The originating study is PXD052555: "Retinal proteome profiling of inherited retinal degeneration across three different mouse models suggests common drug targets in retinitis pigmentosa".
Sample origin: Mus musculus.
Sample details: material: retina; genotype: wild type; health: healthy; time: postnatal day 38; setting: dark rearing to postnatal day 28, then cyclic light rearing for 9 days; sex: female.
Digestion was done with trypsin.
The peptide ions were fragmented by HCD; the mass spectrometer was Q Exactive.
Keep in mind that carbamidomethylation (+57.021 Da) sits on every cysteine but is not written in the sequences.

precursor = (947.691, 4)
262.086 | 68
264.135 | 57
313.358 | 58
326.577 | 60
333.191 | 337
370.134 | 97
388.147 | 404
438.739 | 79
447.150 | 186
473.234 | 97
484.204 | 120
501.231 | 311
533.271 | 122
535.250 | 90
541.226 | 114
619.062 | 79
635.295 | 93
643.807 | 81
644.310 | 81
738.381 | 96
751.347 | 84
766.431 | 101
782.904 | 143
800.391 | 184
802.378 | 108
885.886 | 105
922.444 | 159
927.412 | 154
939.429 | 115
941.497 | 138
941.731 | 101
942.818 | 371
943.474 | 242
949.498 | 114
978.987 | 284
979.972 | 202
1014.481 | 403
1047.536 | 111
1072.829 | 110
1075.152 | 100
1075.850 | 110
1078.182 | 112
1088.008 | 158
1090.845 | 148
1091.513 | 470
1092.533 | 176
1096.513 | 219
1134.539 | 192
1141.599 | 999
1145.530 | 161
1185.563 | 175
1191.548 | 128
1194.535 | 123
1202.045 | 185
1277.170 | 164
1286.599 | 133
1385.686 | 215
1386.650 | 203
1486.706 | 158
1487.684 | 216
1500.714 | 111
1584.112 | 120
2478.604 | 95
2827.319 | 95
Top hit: DTGNIGQERVDTVNNM(ox)ADELINSGHSDAATIAEWK (90%)
Chemical formula: C156H247N47O61S | Intensity explained: 37% | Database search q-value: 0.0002 | Protein's organism: Mus musculus | Residues the ladder does not order: D1-N4, G6-D11, D18-L20, N22-I31, A32-E33, W34-K35
Fragment matches: 333.191 [y2 +WK]; 533.271 [y4 +AE]; 1486.706 [y14]; 800.391 [y15++ +I]; 978.987 [y18++ +DEL]; 1014.481 [y19++ +A]; 1088.008 [y20++ +M(ox)]; 1202.045 [y22++ +NN]; 1096.513 [y30+++]; 388.147 [b4]; 501.231 [b5 +I]; 1185.563 [b11]; 1286.599 [b12 +T]; 643.807 [b12++]; 1385.686 [b13 +V]; 370.134 [b4-H2O]; 484.204 [b5-NH3]; 541.226 [b6-NH3]; 635.295 [b12-NH3++]; 473.234 [a5]; 644.310 [b12++ iso1]